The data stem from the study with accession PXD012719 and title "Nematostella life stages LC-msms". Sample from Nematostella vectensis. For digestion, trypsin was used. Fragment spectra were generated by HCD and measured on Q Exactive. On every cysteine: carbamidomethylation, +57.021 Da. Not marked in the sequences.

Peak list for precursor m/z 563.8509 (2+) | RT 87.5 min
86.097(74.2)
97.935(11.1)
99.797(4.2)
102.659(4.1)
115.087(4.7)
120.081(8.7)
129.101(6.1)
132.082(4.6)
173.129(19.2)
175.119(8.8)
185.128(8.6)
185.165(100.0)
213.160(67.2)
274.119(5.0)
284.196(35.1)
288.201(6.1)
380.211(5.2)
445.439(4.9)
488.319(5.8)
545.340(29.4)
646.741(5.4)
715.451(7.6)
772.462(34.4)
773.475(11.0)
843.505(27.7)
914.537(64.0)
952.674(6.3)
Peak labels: 86.10 [imm L/I] | 175.12 [y1] | 185.13 [int(LA)] | 185.17 [a2] | 213.16 [b2] | 284.20 [b3] | 288.20 [y2] | 488.32 [y4] | 545.34 [y5] | 715.45 [y7] | 772.46 [y8] | 843.51 [y9] | 914.54 [y10]
Candidate: VLAAGGLGSIIR, probability 0.99
Mods: none | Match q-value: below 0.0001 | Measured neutral mass: 1125.687 Da | Residues the ladder does not order: V1-L2, G6-L7, S9-I10